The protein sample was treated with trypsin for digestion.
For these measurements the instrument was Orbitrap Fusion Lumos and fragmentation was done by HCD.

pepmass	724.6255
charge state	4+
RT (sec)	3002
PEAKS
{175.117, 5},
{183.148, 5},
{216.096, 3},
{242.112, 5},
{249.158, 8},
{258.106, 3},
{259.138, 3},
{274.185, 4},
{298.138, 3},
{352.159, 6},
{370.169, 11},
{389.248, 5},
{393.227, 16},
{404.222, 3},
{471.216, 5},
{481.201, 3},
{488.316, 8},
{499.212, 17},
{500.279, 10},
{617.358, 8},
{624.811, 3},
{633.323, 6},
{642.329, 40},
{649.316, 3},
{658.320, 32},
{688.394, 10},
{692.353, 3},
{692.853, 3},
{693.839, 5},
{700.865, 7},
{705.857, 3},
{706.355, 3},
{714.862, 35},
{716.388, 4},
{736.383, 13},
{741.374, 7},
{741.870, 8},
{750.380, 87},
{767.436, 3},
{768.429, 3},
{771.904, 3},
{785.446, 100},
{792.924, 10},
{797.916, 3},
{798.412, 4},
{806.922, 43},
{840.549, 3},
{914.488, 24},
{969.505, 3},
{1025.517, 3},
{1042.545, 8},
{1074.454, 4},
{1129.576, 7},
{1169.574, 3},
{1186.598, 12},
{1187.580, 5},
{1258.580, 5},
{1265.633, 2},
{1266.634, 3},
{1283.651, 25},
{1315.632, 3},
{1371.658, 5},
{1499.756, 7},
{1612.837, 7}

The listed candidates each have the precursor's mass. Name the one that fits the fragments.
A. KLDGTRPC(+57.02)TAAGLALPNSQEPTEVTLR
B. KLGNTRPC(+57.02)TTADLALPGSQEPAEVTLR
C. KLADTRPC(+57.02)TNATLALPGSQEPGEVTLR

Candidate B. Totals of matched b and y ions: 5 for A, 20 for B and 5 for C.

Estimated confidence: very high
Annotation: {"y1": 175.117, "internal NT": 216.096, "internal PGS": 242.112, "internal QE": 258.106, "internal EPA": 298.138, "internal PGSQ": 370.169, "y3": 389.248, "y7^2": 393.227, "y4": 488.316, "internal PGSQE": 499.212, "y5": 617.358, "y12-H2O^2": 633.323, "y12^2": 642.329, "b12-H2O^2": 649.316, "b12^2": 658.320, "y6": 688.394, "b13-H2O^2": 705.857, "b13-NH3^2": 706.355, "b13^2": 714.862, "b14-H2O^2": 741.374, "b14-NH3^2": 741.870, "b14^2": 750.380, "y7-H2O": 767.436, "y7": 785.446, "b15-H2O^2": 797.916, "b15-NH3^2": 798.412, "b15^2": 806.922, "y8": 914.488, "y9-NH3": 1025.517, "y9": 1042.545, "b10": 1129.576, "y11-NH3": 1169.574, "y11": 1186.598, "y12-H2O": 1265.633, "y12-NH3": 1266.634, "y12": 1283.651, "b12": 1315.632, "b14": 1499.756, "b15": 1612.837}